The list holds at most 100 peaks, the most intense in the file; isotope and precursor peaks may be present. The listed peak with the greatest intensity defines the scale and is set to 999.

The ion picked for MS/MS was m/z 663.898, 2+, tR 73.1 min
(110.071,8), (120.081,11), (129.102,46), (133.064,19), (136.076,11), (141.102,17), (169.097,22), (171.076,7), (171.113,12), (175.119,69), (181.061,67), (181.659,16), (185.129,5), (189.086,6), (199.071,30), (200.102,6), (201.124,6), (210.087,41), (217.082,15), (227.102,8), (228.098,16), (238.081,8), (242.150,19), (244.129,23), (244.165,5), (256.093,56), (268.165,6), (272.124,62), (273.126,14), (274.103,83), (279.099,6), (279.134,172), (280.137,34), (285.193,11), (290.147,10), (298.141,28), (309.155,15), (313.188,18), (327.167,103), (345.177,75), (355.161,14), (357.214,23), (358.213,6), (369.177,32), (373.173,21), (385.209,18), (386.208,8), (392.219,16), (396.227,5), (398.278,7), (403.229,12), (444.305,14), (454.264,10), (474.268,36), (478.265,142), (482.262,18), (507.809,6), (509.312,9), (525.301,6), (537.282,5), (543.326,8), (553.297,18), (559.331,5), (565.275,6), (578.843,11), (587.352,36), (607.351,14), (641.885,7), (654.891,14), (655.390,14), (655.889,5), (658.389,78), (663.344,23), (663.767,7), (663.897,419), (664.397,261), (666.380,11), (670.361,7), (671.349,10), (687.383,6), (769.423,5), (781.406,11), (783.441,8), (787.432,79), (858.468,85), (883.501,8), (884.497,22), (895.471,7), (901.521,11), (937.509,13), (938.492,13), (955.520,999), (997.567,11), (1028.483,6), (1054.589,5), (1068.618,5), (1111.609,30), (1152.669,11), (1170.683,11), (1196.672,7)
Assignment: LGAALTIQDLRR
Reliability: 90%
PTMs: none | Elemental formula: C57H103N19O17 | Explained intensity: 26% | Bonds covered: 9 of 11 | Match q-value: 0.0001 | Measured neutral mass: 1325.781 Da | Order not fixed by the main ion series: T6-I7, L10-R11
Labelled peaks:
mz,ion
171.11,b2
175.12,y1
242.15,b3
285.19,a4
313.19,b4
444.31,y3
507.81,y8++
509.31,b6-H2O
543.33,y9++
559.33,y4
578.84,y10++
607.35,y11++
654.89,prec-H2O++
655.39,prec-NH3++
655.89,prec-NH3++ M+1
663.90,prec++
664.40,prec++ M+1
670.36,y5-NH3
687.38,y5
783.44,y6-NH3
884.50,y7-NH3
901.52,y7
997.57,y8-NH3
1068.62,y9-NH3
1152.67,b11
1196.67,y11-NH3

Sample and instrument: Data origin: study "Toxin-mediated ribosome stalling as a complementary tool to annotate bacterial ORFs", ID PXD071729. Source species: Mycobacterium tuberculosis H37Rv. Proteolysis was carried out with trypsin. MS instrument: Orbitrap Eclipse.